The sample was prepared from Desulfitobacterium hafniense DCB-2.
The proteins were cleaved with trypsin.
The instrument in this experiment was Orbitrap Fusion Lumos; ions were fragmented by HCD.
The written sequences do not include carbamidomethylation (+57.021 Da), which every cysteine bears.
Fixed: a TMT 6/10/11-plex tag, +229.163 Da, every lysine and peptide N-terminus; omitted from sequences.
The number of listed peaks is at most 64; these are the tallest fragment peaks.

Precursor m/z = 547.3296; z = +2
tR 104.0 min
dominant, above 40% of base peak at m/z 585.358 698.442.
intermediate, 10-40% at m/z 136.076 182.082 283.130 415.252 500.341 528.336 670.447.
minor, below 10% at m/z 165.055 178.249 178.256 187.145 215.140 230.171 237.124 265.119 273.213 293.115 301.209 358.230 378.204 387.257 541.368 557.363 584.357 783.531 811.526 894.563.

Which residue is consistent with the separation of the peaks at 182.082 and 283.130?
The interval measures 101.048 and matches threonine (T), residue mass 101.048.

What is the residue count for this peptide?
9 amino acid residues.

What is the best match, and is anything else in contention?
AGGIGLITY, high

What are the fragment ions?
136.076 = imm. Y; 182.082 = y1; 187.145 = internal IT-CO; 215.140 = internal IT; 230.171 = intact tag; 265.119 = y2-H2O; 273.213 = a1; 283.130 = y2; 301.209 = b1; 358.230 = b2; 378.204 = y3-H2O; 387.257 = a3; 415.252 = b3; 500.341 = a4; 528.336 = b4; 557.363 = a5; 585.358 = b5; 670.447 = a6; 698.442 = b6; 783.531 = a7; 811.526 = b7; 894.563 = b8-H2O

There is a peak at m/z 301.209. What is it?
mz=301.209; ion=b1; description=the first residue (A), charge 1+

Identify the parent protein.
DNA topoisomerase 1 (topA, B8FRH3), residues 290 to 298.